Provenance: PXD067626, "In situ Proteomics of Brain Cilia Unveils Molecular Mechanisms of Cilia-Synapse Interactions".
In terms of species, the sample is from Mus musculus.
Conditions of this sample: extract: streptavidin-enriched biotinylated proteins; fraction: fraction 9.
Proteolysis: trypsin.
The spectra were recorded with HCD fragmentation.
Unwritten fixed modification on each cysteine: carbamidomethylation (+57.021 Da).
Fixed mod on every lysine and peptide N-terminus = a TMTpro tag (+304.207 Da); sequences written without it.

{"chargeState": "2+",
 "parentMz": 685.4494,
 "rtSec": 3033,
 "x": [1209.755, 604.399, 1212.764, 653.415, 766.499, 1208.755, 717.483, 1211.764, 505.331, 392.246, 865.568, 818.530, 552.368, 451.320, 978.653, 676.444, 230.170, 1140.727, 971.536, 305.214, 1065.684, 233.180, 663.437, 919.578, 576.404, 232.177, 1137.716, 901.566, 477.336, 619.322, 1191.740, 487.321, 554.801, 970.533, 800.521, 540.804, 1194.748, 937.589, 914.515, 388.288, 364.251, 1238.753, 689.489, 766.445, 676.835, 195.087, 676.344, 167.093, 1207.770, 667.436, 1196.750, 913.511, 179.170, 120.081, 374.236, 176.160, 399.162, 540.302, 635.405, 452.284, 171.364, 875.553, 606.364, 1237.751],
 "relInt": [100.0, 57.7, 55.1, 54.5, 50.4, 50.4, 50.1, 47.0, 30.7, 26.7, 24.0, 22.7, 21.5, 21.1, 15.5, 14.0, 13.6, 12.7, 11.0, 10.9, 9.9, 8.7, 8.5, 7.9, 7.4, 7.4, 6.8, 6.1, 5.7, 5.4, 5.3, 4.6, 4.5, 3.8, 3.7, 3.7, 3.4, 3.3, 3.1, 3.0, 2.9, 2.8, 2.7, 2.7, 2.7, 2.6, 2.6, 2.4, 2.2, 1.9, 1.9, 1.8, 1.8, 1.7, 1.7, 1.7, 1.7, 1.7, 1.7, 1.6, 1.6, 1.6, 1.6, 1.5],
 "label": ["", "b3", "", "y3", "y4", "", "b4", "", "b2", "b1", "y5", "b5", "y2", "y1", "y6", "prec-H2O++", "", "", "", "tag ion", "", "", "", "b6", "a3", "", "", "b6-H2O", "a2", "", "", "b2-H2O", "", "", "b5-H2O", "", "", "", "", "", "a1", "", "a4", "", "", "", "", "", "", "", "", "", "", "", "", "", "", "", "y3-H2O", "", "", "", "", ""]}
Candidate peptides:
- SLVITTK - 99%
PTMs: only the fixed ones; Formula: C50[13C]14H114N10[15N]4O17; Theoretical neutral mass: 1368.8837 Da; Intensity explained: 52%; Bonds covered: 6 of 6; Precursor neutral mass: 1368.884 Da; Cleavage: one end was not made by the enzyme; Stretches of unproven order: none